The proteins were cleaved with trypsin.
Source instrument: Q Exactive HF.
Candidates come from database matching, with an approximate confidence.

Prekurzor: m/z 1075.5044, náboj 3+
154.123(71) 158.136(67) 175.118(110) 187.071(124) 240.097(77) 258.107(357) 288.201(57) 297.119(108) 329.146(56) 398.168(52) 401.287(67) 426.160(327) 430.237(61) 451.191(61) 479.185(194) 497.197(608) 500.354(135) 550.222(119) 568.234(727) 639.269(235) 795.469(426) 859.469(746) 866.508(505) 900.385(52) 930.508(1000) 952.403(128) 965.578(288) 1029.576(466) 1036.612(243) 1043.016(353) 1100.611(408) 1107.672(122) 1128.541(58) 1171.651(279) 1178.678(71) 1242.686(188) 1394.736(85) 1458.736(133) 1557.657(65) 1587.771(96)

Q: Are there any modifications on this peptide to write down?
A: Yes, the peptide is modified: cyclisation to pyroglutamate on the N-terminus and oxidation on M27.

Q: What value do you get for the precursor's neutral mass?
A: 3223.491 Da = 3 × (m/z − 1.00728).

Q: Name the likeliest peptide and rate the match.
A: (pyro)-QQGEAAAGQQGDAEVDVESEAAAVAPM(ox)DVLLR, 0.99

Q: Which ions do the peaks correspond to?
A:
175.12 y1
187.07 int. GE
240.10 b2
258.11 int. GEA
288.20 y2
297.12 b3
329.15 int. GEAA
398.17 a4
401.29 y3
426.16 b4
430.24 y7++
479.19 b5-H2O
497.20 b5
500.35 y4
550.22 b6-H2O
568.23 b6
639.27 b7
795.47 y7-CH4SO
859.47 y7
866.51 y8-CH4SO
930.51 y8
952.40 b10
965.58 y9-CH4SO
1029.58 y9
1036.61 y10-CH4SO
1100.61 y10
1128.54 y22-NH3++
1171.65 y11
1178.68 y12-CH4SO
1242.69 y12
1458.74 y14

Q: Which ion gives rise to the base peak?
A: The peak at m/z 930.508 comes from y8, that is, the last 8 residues (APMDVLLR), charge 1+.

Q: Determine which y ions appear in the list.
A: y1, y2, y3, y4, y7, y8, y9, y10, y11, y12 and y14.